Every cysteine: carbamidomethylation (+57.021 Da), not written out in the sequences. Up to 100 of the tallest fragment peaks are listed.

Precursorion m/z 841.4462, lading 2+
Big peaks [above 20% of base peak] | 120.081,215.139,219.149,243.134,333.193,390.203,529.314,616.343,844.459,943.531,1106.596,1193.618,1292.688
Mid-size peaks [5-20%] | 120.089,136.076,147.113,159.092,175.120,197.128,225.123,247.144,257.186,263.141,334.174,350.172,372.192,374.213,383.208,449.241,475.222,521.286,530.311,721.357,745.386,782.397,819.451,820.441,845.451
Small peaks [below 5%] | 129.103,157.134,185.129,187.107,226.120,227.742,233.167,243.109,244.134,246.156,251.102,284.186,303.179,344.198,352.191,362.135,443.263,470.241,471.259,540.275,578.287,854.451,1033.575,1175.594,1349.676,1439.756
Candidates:
  ELFVSYVVESPVWK: secure, 99%
Theoretical neutral mass: 1680.8763 Da | Mass error: +0.9 ppm | Intensity explained: 83% | Bond coverage: 11 of 13 | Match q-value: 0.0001 | Observed mass: 1680.878 Da | Residues the ladder does not order: E1-L2, P11-V12
Interpreted peaks:
120.081: immonium F
129.103: y1-H2O+
136.076: immonium Y
147.113: y1+
159.092: immonium W
187.107: VS internal
197.128: PV internal
215.139: a2+
219.149: FV-CO internal
225.123: b2-H2O+
243.134: b2+
247.144: FV internal
251.102: SY internal
263.141: YV internal
333.193: y2+
334.174: FVS internal
350.172: VSY internal
372.192: b3-H2O+
383.208: PVW internal
390.203: b3+
449.241: VSYV internal
470.241: SPVW internal
471.259: b4-H2O+
529.314: y4+
616.343: y5+
721.357: b6-H2O+
745.386: y6+
844.459: y7+
943.531: y8+
1106.596: y9+
1175.594: y10-H2O+
1193.618: y10+
1292.688: y11+
1439.756: y12+

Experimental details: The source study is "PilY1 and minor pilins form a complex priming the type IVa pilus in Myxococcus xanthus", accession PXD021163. Origin (species): Myxococcus xanthus DK 1622. Conditions of this sample: strain: DK1622 derivative. Protease: trypsin. For these measurements the instrument was Q Exactive.